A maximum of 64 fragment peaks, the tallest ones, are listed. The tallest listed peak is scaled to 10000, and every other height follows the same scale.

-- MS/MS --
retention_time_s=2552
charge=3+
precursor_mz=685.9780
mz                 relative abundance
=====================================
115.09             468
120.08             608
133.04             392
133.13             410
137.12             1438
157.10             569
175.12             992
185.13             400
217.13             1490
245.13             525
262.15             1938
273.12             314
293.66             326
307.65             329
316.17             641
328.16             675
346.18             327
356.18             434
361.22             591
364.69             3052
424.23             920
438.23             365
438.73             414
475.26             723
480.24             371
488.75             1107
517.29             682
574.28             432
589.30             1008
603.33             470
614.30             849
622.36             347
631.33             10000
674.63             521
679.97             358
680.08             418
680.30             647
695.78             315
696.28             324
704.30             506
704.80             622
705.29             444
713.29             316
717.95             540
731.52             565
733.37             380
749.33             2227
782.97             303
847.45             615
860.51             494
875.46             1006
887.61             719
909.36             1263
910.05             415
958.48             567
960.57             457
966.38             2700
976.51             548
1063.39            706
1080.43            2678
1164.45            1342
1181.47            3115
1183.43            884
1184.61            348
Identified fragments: {"y1 +R": 175.12, "y2 +S": 262.15, "y3 +V": 361.22, "y4 +N": 475.26, "y5 +N": 589.30, "y6 +C[+57.0215]": 749.33, "y7 +C[+57.0215]": 909.36, "y8 +G": 966.38, "y9 +N": 1080.43, "y10 +T": 1181.47, "y12(2+) +PF": 713.29, "b5": 517.29, "b6 +N": 631.33, "b6(2+)": 316.17, "b7(2+) +P": 364.69, "b8 +F": 875.46, "b8(2+)": 438.23, "b9(2+) +T": 488.75, "b11(2+) +NG": 574.28, "y2-NH3": 245.13, "y9-NH3": 1063.39, "y10-NH3": 1164.45, "y12-H2O(2+)": 704.30, "b6-NH3": 614.30, "b6-NH3(2+)": 307.65, "b7-NH3(2+)": 356.18, "b9-H2O": 958.48, "b9-NH3(2+)": 480.24, "a6": 603.33, "a8": 847.45, "p-H2O(3+)": 679.97, "p-NH3(3+)": 680.30, "int. GV": 157.10, "int. TNG": 273.12, "int. PFT-H2O": 328.16, "int. PFT": 346.18, "F immonium": 120.08, "C(cam) immonium": 133.04, "y12-H2O(2+) M+1": 704.80}
ID: FRGGVNPFTNGC[+57.0215]C[+57.0215]NNVSR (near certain)
Theoretical neutral mass: 2054.9163 Da
Share of listed intensity explained: 77%
Backbone bonds with an ion: 13 of 17
Protein's organism: Homo sapiens
Observed mass: 2054.912 Da
Order not fixed by the main ion series: F1-V5

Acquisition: Sampled organism(s): Homo sapiens. Sample details: extract: whole proteome; method: triplex SILAC (light/medium/heavy), basic reversed-phase fractionation, Q Exactive; silac mix: light lenalidomide 1 uM, medium lenalidomide 10 uM, heavy DMSO; fraction: 13. Proteins were digested with trypsin. Fragmented by HCD.